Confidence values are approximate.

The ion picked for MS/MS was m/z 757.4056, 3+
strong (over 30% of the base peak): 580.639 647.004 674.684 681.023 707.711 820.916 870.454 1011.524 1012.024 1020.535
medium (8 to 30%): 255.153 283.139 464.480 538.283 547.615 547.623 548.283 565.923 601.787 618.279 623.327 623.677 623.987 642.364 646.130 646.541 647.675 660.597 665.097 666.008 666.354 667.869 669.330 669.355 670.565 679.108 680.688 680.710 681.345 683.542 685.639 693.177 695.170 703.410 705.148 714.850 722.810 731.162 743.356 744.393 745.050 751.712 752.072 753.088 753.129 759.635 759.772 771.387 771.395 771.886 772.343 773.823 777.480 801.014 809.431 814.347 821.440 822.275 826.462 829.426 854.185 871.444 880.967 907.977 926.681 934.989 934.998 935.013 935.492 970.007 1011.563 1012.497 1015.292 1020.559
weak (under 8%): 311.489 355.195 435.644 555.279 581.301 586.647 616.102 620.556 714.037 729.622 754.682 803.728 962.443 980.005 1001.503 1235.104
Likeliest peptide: MVQSKRDIEDPEIVVQATVL
Estimated confidence: good
Competing matches: none in contention
Formula: C98H168N26O33S | Cleavages seen: 8 of 19 | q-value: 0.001 | Protein's organism: Mus musculus | Neutral mass: 2269.195 Da | Residues whose order the peaks leave open: M1-V2, Q3-D10, P11-E12, Q16-A17, V19-L20
Fragment assignments: 601.787 b10^2+, 680.710 y18^3+, 714.850 b12^2+, 771.387 b13^2+, 771.886 b13^2+ M+1, 820.916 b14^2+, 870.454 b15^2+, 970.007 b17^2+, 1011.524 b18-H2O^2+, 1011.563 y18-H2O^2+, 1012.024 b18-NH3^2+, 1020.535 b18^2+, 1020.559 y18^2+

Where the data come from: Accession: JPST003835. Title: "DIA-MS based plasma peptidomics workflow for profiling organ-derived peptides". The origin of the sample is Mus musculus. Recorded for this sample: material: liver; extract: endogenous peptide extract. Which protease was used? None; the peptides were measured undigested. Recorded on timsTOF HT.